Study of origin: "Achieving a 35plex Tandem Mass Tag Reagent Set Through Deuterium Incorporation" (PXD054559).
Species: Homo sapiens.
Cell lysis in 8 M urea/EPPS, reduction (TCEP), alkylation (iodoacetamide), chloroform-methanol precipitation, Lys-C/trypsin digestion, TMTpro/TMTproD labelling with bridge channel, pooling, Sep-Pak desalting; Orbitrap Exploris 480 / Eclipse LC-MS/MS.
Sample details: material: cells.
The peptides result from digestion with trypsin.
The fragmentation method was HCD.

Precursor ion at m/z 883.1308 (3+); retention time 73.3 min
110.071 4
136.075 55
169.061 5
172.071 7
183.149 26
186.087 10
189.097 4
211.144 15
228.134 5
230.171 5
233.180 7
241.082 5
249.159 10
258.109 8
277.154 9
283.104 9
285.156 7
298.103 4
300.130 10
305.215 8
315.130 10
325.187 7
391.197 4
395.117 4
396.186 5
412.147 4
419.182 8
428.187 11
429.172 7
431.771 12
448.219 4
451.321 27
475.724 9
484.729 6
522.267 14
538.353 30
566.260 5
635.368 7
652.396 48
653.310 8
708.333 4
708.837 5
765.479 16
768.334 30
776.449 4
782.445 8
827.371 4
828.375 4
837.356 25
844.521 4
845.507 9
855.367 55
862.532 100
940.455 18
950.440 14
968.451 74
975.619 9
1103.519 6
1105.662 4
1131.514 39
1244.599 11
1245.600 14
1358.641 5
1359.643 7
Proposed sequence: (tmtpro)-GC(cam)MDSIYLNGQELPLNSK(tmtpro)
Reliability: 99%
Modifications: a TMTpro tag on the N-terminus, carbamidomethylation on C2 and a TMTpro tag on K18; Elemental formula: C102[13C]14H189N25[15N]4O36S2; Theoretical neutral mass: 2646.3643 Da; Mass error: +2.4 ppm; Share of listed intensity explained: 87%; Source protein: Protocadherin Fat 1 (FAT1, Q14517); Precursor neutral mass: 2646.371 Da; Stretches of unproven order: G1-C2, G10-E12
Assignments:
y1	451.321
y2	538.353
y3	652.396
y4	765.479
y5	862.532
y5++	431.771
y6	975.619
b2	522.267
b3	653.310
b4	768.334
b5	855.367
b6	968.451
b7	1131.514
b8	1244.599
b9	1358.641
y3-NH3	635.368
y5-H2O	844.521
y5-NH3	845.507
b5-H2O	837.356
b6-H2O	950.440
a5	827.371
a6	940.455
a7	1103.519
int(NG)	172.071
int(LP-CO)	183.149
int(GQ)	186.087
int(LP)	211.144
int(LN)	228.134
int(IY-CO)	249.159
int(QE)	258.109
int(IY)	277.154
int(LNG)	285.156
int(NGQ)	300.130
int(GQE)	315.130
int(PLN)	325.187
int(YLN)	391.197
int(NGQE)	429.172
int(YLNG)	448.219
imm. Y	136.075
whole tag	305.215
b8 isotope	1245.600
b9 isotope	1359.643